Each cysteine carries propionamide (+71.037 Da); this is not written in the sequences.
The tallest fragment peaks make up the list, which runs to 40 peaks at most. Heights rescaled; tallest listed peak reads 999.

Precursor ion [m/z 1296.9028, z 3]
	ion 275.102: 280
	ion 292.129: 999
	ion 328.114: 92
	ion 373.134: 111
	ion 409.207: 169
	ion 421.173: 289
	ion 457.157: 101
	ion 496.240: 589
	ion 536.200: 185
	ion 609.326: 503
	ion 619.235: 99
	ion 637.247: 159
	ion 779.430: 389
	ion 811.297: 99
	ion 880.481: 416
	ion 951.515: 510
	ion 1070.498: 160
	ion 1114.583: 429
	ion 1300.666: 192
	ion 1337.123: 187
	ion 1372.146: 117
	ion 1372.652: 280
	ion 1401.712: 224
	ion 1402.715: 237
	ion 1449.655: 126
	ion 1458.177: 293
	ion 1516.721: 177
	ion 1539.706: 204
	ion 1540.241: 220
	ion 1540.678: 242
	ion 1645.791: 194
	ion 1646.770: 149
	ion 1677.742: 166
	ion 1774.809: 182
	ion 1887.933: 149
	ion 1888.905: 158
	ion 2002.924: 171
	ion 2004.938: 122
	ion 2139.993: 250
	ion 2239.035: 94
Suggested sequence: YQEDTCYGDAGSAFAVHDLEEDTWYATGILSFDK
How sure: 99%
Close rivals: none
Modifications: only the fixed ones; Formula: C173H242N40O61S; Calculated monoisotopic mass: 3887.6785 Da; Mass error: +2.1 ppm; Explained intensity: 84%; Backbone bonds with an ion: 22 of 33; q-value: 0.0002; Protein's organism: Homo sapiens; Precursor neutral mass: 3887.687 Da
Labelled peaks:
- b(2)-NH3, 275.102
- b(2), 292.129
- int. QED, 373.134
- y(3), 409.207
- b(3), 421.173
- y(4), 496.240
- b(4), 536.200
- y(5), 609.326
- b(5)-H2O, 619.235
- b(5), 637.247
- y(7), 779.430
- b(6), 811.297
- y(8), 880.481
- y(9), 951.515
- y(18)++, 1070.498
- y(10), 1114.583
- y(11), 1300.666
- y(25)++, 1372.146
- y(25)++ 13C, 1372.652
- y(12), 1401.712
- y(12) 13C, 1402.715
- y(27)-NH3++, 1449.655
- y(27)++, 1458.177
- y(13), 1516.721
- y(28)++, 1539.706
- y(14), 1645.791
- y(15), 1774.809
- y(17), 2002.924
- y(18), 2139.993
- y(19), 2239.035

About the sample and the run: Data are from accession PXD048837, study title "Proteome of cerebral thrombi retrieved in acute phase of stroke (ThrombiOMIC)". Sample from Homo sapiens. Conditions of this sample: material: cerebral thrombus; clinical group: acute ischemic stroke with large vessel occlusion; treatment: mechanical thrombectomy; extract: gel portion 130-40 kDa, in-gel tryptic digest. Cleaved with trypsin. These are HCD spectra acquired on Q Exactive.